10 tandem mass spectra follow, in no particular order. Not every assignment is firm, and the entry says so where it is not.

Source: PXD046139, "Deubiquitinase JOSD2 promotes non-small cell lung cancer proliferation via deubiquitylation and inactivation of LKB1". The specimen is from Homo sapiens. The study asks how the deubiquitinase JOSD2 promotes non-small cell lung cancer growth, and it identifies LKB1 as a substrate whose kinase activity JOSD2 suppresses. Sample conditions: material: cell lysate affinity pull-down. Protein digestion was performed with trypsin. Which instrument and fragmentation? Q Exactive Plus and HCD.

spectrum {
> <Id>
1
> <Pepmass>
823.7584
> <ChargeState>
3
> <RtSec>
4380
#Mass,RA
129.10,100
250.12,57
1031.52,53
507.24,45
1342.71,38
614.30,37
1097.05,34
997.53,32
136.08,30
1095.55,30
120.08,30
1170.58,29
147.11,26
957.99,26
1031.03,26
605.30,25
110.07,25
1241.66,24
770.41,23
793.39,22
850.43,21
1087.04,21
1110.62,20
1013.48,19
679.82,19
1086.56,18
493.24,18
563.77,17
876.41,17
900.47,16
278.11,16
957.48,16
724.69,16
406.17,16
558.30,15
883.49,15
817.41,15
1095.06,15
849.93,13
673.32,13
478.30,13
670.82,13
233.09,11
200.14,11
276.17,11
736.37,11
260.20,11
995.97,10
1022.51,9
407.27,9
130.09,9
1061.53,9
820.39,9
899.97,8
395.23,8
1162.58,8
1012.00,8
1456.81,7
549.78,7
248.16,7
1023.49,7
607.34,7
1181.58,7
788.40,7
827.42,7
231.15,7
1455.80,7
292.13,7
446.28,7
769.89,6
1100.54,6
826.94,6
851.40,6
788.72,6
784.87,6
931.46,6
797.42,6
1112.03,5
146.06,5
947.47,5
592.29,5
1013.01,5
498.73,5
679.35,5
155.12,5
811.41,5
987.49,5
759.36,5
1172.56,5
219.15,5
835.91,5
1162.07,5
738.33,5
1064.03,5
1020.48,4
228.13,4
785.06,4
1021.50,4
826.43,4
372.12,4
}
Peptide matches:
1) KFAVEEGDHLTMLNIYEAFIK via the M+1 peak (very strong, 99%)
Interpreted peaks: y1 (147.11), y2 (260.20), y3 (407.27), y4 (478.30), y5 (607.34), y6 (770.41), y7 (883.49), y8 (997.53), y9 (1110.62), y10 (1241.66), y11 (1342.71), y12 (1455.80), y16^2 (947.47), y17^2 (1012.00), y18^2 (1061.53), y19^2 (1097.05), y20^2 (1170.58), b2 (276.17), b4 (446.28), b8 (876.41), b9 (1013.48), b9^2 (507.24), b10^2 (563.77), b11^2 (614.30), b12^2 (679.82), b13^2 (736.37), b14^2 (793.39), b15^2 (849.93), b16^2 (931.46), b17^2 (995.97), b18^2 (1031.52), y1-H2O (129.10), y1-NH3 (130.09), y20-NH3^2 (1162.07), b5-NH3 (558.30), b9-NH3^2 (498.73), b11-H2O^2 (605.30), b12-H2O^2 (670.82), b14-NH3^2 (784.87), b17-NH3^2 (987.49), b18-H2O^2 (1022.51), parent-H2O^3 (817.41), int(LN-CO) (200.14), int(LN) (228.13), int(TM) (233.09), imm H (110.07), imm F (120.08), imm Y (136.08), b15^2 isotope (850.43)

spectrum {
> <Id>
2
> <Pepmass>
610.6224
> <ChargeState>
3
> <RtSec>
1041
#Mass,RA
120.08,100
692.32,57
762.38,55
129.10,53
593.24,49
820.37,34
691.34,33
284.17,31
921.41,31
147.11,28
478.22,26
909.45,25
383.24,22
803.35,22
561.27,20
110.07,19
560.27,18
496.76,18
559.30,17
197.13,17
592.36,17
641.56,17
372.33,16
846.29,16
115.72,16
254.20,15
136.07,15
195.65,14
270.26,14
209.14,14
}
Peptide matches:
1) KTC(+57.02)TTVAFTQVN(+0.98)SEDK (very strong, 98%)
Interpreted peaks: y1 (147.11), y4 (478.22), y5 (593.24), y6 (692.32), y7 (820.37), y8 (921.41), b6 (691.34), b7 (762.38), b8 (909.45), y1-H2O (129.10), y7-NH3 (803.35), b10-NH3^2 (561.27), imm F (120.08)

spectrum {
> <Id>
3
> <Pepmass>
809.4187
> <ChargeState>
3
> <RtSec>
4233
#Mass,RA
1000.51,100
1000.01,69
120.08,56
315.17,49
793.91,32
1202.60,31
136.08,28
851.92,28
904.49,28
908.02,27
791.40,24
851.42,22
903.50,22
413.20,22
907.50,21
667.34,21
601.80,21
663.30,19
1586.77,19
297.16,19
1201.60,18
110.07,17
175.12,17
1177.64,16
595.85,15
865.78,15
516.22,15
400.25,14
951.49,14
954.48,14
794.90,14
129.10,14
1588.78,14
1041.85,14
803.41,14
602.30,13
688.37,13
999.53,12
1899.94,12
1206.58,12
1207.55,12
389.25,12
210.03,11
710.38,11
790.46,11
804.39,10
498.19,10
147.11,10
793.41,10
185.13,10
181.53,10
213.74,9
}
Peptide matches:
1) LSNLPTVDPIAVC(+57.02)HELYN(+0.98)TIR (strong, 85%)
Interpreted peaks: y1 (175.12), y3 (389.25), y5 (667.34), y9 (1206.58), y13 (1586.77), y13^2 (793.91), y14^2 (851.42), y16^2 (951.49), y17^2 (1000.01), b3 (315.17), b3-H2O (297.16), parent-H2O^3 (803.41), int(PTVD) (413.20), imm H (110.07), imm Y (136.08), y14^2 isotope (851.92), y17^2 isotope (1000.51)

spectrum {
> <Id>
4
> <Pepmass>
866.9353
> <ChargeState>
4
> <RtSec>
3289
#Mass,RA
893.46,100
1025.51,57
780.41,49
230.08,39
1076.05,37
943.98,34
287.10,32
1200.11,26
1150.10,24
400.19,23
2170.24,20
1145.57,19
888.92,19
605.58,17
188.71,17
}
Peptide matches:
1) NDGIIYSTSLTFTYTPEPGPRPHC(+57.02)SAAGAILR via the M+2 peak (strong, 90%)
Interpreted peaks: y15^2 (780.41), y17^2 (893.46), y18^2 (943.98), y19^2 (1025.51), y20^2 (1076.05), y22^2 (1200.11), b2 (230.08), b3 (287.10), b4 (400.19)

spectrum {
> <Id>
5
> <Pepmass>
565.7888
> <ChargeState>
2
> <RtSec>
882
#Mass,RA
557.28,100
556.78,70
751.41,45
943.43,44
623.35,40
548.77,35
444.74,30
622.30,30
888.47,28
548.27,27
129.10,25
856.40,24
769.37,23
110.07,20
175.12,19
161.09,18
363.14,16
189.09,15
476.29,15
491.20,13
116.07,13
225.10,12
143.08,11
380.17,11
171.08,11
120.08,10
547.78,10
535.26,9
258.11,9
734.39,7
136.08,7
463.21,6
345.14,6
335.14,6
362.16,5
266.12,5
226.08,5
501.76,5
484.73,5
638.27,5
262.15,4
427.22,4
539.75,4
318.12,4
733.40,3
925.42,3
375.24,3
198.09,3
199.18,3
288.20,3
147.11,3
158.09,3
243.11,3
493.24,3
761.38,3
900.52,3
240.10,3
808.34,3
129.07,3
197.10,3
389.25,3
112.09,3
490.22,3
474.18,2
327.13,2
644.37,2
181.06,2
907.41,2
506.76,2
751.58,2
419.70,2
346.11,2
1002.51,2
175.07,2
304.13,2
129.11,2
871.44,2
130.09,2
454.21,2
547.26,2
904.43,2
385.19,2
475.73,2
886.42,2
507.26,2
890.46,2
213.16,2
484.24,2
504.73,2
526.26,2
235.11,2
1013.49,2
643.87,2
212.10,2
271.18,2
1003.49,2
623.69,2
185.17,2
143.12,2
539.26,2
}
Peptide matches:
1) QNHQFSTLR (very strong, 99%)
Interpreted peaks: y1 (175.12), y2 (288.20), y3 (389.25), y4 (476.29), y5 (623.35), y6 (751.41), y7 (888.47), y7^2 (444.74), y8 (1002.51), y8^2 (501.76), b2 (243.11), b3 (380.17), y1-NH3 (158.09), y2-NH3 (271.18), y6-H2O (733.40), y6-NH3 (734.39), y7-NH3 (871.44), y8-NH3^2 (493.24), b2-H2O (225.10), b2-NH3 (226.08), b3-H2O (362.16), b3-NH3 (363.14), b4-H2O (490.22), b4-NH3 (491.20), b5-NH3 (638.27), parent-H2O^2 (556.78), parent-NH3^2 (557.28), int(ST-CO) (161.09), int(ST-H2O) (171.08), int(ST) (189.09), int(FS) (235.11), int(HQ) (266.12), imm H (110.07), imm R-NH3 (112.09), imm F (120.08), imm R (129.11)

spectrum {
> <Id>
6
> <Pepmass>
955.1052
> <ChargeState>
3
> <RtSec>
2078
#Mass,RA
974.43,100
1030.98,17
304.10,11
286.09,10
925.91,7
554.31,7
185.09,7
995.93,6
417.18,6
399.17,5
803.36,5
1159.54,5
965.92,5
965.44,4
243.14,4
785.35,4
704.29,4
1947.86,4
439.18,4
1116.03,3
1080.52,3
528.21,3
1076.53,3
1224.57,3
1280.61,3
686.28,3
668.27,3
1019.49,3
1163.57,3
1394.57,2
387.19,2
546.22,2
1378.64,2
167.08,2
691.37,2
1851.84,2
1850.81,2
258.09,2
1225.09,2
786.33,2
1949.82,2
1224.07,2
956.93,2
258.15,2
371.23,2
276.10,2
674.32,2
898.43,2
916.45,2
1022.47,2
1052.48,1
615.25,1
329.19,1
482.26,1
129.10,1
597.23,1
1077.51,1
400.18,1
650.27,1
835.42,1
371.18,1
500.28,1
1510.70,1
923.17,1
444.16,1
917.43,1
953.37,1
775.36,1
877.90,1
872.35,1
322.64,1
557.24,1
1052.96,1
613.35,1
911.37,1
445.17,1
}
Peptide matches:
1) (+43.01)-EMLESAVLPPEDMSQSGPSGSHPQGPR (moderate, 65%)
Interpreted peaks: y3 (329.19), y5 (554.31), y6 (691.37), y8 (835.42), y10 (1019.49), y11 (1076.53), y12 (1163.57), y14 (1378.64), y18 (1850.81), y18^2 (925.91), y19 (1947.86), y19^2 (974.43), y20^2 (1030.98), y21^2 (1080.52), y22^2 (1116.03), y23^2 (1159.54), y24^2 (1224.07), y25^2 (1280.61), b2 (304.10), b3 (417.18), b4 (546.22), b6 (704.29), b7 (803.36), b8 (916.45), y19-H2O^2 (965.44), y19-NH3^2 (965.92), y20-NH3^2 (1022.47), b2-H2O (286.09), b3-H2O (399.17), b4-H2O (528.21), b5-H2O (615.25), b6-H2O (686.28), b7-H2O (785.35), b8-H2O (898.43), a2 (276.10), int(PS-H2O) (167.08), int(PS) (185.09), int(LE) (243.14), int(SAV) (258.15), int(SAVL) (371.23), int(ESAV) (387.19), int(PPED) (439.18), y24^2 isotope (1224.57)

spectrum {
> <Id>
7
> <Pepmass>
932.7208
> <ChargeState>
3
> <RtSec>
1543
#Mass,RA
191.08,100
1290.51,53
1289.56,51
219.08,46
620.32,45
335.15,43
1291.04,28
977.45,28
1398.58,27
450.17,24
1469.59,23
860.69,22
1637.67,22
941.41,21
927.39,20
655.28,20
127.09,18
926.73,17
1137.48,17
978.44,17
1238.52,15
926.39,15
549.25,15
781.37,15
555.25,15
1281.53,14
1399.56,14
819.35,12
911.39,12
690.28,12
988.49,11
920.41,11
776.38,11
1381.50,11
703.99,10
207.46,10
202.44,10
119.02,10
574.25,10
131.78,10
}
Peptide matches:
1) M(+15.99)APSC(+57.02)SVLHC(+57.02)PAAC(+57.02)TC(+57.02)SNNIVDC(+57.02)R (strong, 90%)
Interpreted peaks: y2 (335.15), y3 (450.17), y4 (549.25), y6 (776.38), y8 (977.45), y9 (1137.48), y10 (1238.52), y12 (1469.59), y14 (1637.67), y14^2 (819.35), y22^2 (1289.56), b2 (219.08), b13 (1398.58), b12-H2O^2 (655.28), a2 (191.08), parent-CH4SO^3 (911.39), parent-H2O^3 (926.73)

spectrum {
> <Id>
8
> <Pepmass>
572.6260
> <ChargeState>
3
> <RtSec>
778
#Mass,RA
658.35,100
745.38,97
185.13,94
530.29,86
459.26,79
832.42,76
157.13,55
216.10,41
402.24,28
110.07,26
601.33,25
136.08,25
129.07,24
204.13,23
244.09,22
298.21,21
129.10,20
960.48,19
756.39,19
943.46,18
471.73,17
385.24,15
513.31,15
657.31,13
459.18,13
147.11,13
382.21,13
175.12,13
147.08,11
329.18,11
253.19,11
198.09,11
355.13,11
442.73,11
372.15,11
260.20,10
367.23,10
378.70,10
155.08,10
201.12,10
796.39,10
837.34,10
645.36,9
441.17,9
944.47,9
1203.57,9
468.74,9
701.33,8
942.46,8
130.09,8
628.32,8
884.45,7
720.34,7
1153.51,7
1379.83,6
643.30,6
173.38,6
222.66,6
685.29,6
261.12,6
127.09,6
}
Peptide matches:
1) LALSQN(+0.98)QQSSGAAGPTGK (strong, 90%)
Interpreted peaks: y1 (147.11), y2 (204.13), y4 (402.24), y5 (459.26), y6 (530.29), y7 (601.33), y8 (658.35), y9 (745.38), y10 (832.42), y11 (960.48), y13 (1203.57), b2 (185.13), b3 (298.21), b4 (385.24), b5 (513.31), b7 (756.39), b8 (884.45), y1-H2O (129.10), y1-NH3 (130.09), y11-H2O (942.46), y11-NH3 (943.46), y11-H2O^2 (471.73), y14-H2O^2 (657.31), b4-H2O (367.23), a2 (157.13), int(GP-CO) (127.09), int(GA) (129.07), int(GP) (155.08), int(SQ-H2O) (198.09), int(LS) (201.12), int(SQ) (216.10), int(QN(+0.98)) (244.09), int(LSQ) (329.18), int(QN(+0.98)Q) (372.15), int(SQN(+0.98)Q) (459.18)

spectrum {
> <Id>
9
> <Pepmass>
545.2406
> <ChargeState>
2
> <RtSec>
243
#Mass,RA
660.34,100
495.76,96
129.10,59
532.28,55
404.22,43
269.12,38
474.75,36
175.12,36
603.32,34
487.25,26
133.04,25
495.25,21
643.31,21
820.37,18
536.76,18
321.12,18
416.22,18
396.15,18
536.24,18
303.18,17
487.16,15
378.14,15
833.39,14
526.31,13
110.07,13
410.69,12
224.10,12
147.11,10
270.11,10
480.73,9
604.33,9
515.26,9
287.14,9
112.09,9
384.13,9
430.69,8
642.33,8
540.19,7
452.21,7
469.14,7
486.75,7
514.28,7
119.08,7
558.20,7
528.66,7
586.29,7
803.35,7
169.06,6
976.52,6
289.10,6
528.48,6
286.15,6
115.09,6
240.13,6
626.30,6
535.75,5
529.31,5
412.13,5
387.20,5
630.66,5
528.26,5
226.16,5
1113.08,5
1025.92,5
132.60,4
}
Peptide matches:
1) (-18.01)-EGTC(+57.02)GAQTQR (moderate, 75%)
Interpreted peaks: y1 (175.12), y2 (303.18), y3 (404.22), y4 (532.28), y5 (603.32), y6 (660.34), y7 (820.37), y7^2 (410.69), b2 (169.06), b3 (270.11), b5 (487.16), b6 (558.20), y2-NH3 (286.15), y3-NH3 (387.20), y4-H2O (514.28), y4-NH3 (515.26), y5-NH3 (586.29), y6-H2O (642.33), y6-NH3 (643.31), y7-NH3 (803.35), y8-H2O^2 (452.21), b4-H2O (412.13), b6-H2O (540.19), parent-H2O^2 (536.24), int(C(+57.02)GA) (289.10), imm R-NH3 (112.09), imm C(cam) (133.04)

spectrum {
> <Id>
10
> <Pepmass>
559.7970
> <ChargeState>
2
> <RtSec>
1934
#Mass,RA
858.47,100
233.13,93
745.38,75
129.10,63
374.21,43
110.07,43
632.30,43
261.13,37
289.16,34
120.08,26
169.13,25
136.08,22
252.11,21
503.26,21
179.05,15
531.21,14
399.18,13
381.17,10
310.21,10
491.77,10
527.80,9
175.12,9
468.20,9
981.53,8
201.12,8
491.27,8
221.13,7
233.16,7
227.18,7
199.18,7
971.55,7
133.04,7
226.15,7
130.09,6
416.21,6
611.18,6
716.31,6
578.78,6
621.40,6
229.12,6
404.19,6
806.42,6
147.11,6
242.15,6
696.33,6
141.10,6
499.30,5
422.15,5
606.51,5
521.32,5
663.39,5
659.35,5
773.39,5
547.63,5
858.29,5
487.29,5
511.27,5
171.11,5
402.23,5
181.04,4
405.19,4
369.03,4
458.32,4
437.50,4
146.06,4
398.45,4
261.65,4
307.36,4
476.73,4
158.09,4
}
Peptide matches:
1) M(+15.99)ILLEVN(+0.98)NR (strong, 95%)
Interpreted peaks: y1 (175.12), y2 (289.16), y3 (404.19), y4 (503.26), y5 (632.30), y6 (745.38), y7 (858.47), y8 (971.55), b2 (261.13), b3 (374.21), b4 (487.29), y1-NH3 (158.09), b3-CH4SO (310.21), a2 (233.13), parent-CH4SO^2 (527.80), int(IL-CO) (199.18), int(EV-CO) (201.12), int(IL) (227.18), int(EV) (229.12)